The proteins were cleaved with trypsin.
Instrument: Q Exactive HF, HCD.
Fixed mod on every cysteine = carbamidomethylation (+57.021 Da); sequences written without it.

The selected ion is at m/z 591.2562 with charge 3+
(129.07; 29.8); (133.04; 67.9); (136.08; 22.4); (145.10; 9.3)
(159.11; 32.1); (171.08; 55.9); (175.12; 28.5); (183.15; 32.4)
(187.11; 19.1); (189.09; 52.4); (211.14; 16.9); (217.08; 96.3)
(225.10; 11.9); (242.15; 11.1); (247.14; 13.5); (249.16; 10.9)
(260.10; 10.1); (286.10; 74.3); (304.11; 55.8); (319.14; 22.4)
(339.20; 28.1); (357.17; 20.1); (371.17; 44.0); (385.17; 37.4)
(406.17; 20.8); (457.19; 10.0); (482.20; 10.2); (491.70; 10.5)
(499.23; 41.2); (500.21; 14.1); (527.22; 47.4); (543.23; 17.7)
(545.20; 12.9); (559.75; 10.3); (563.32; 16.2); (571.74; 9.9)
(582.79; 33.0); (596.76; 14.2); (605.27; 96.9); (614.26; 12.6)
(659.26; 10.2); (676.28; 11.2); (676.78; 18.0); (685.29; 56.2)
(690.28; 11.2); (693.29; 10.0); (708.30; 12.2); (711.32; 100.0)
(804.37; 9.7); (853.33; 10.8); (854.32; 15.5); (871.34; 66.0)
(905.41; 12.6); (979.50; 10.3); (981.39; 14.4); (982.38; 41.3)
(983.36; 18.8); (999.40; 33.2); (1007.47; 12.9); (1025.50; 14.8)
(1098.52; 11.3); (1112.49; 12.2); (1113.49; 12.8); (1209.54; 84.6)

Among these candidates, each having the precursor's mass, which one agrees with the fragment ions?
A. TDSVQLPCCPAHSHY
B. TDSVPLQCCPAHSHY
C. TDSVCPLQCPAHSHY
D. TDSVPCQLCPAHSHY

Best fit: C
Counting the matched b and y ions gives 9 for A, 9 for B, 13 for C and 10 for D.

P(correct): 99%
Fragment ions: y6 (711.32) | y10^2 (605.27) | b2 (217.08) | y10 (1209.54) | b3-18 (286.10) | C(cam) immonium (133.04) | y7 (871.34) | y11^2 (685.29) | b3 (304.11) | a2 (189.09) | int(CPL) (371.17) | y8-17 (982.38) | int(CPLQ) (499.23) | b4-18 (385.17) | y8 (999.40) | int(PL-28) (183.15) | int(SV-28) (159.11) | int(PLQ) (339.20) | Y immonium (136.08) | y2 (319.14) | y3 (406.17) | int(SV) (187.11) | y11-17^2 (676.78) | y4 (543.23) | int(PL) (211.14) | y8-18 (981.39) | y10-17^2 (596.76) | b5-18 (545.20) | y9 13C (1113.49) | y5 (614.26) | y9 (1112.49) | int(HS) (225.10) | y11-18^2 (676.28) | int(LQ) (242.15) | y7-18 (853.33) | int(VC) (260.10)